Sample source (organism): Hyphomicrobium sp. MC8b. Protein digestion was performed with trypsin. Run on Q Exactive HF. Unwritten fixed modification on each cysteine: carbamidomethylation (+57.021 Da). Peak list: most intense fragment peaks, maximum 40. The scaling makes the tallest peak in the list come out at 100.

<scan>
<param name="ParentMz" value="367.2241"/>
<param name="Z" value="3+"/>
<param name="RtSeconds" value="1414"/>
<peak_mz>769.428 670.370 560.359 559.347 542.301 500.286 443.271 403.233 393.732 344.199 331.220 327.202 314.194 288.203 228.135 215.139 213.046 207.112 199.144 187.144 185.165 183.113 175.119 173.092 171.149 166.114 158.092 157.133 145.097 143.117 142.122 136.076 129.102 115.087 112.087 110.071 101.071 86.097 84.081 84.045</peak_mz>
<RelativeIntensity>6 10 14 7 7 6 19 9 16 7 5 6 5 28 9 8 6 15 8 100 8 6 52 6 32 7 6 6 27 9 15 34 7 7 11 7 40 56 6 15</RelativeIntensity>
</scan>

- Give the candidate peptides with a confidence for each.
  TIVVQVERR 99%

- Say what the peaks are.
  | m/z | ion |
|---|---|
| 84.045 | imm E-18 |
| 86.097 | imm L/I |
| 101.071 | imm Q |
| 112.087 | imm R-17 |
| 158.092 | y1-17 |
| 166.114 | y2^2+ |
| 171.149 | internal VV-28 |
| 175.119 | y1 |
| 187.144 | a2 |
| 199.144 | internal VV |
| 215.139 | b2 |
| 228.135 | internal VQ |
| 314.194 | y2-17 |
| 327.202 | internal VVQ |
| 331.220 | y2 |
| 344.199 | y5^2+ |
| 393.732 | y6^2+ |
| 443.271 | y7^2+ |
| 542.301 | y4-17 |
| 769.428 | y6-17 |